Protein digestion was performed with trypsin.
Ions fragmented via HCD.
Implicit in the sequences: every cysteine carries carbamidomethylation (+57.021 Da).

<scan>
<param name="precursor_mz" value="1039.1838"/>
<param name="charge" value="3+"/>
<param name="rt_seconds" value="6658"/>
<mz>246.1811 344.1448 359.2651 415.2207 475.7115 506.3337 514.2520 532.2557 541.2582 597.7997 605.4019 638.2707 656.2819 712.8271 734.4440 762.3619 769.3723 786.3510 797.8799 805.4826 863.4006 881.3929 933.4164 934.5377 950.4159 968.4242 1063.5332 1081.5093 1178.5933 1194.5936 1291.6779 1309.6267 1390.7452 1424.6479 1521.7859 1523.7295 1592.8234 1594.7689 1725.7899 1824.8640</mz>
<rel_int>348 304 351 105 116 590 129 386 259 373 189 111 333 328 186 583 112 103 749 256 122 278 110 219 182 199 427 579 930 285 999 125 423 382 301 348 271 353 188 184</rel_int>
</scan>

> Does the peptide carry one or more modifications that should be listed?
Yes. Reportable: carbamylation on the N-terminus.

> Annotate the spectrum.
{"246.1811": "y2", "344.1448": "int LDD", "359.2651": "y3", "475.7115": "b9-H2O^2", "506.3337": "y4", "532.2557": "b10-H2O^2", "541.2582": "b10^2", "597.7997": "b11^2", "605.4019": "y5", "638.2707": "b6-H2O", "656.2819": "b6", "712.8271": "b13^2", "734.4440": "y6", "762.3619": "b14^2", "797.8799": "b15^2", "805.4826": "y7", "863.4006": "b16^2", "881.3929": "b8", "950.4159": "b9-H2O", "968.4242": "b9", "1081.5093": "b10", "1178.5933": "y10", "1194.5936": "b11", "1291.6779": "y11", "1309.6267": "b12", "1390.7452": "y12", "1424.6479": "b13", "1521.7859": "y13", "1592.8234": "y14", "1725.7899": "b16", "1824.8640": "b17"}

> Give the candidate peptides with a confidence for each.
1. [+43.0058]-VMAHSSPQSILDDVAMVLDEEAEVFIVK (99%)

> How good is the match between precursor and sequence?
We calculate m/z 1039.1824, so the error is +1.4 ppm.

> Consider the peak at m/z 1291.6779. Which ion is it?
The ion y11 gives the peak at m/z 1291.6779; it corresponds to the last 11 residues (LDEEAEVFIVK), charge 1+.

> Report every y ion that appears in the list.
y2, y3, y4, y5, y6, y7, y10, y11, y12, y13 and y14.

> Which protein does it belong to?
RNA-binding protein 25 (RBM25, P49756), residues 798 to 825.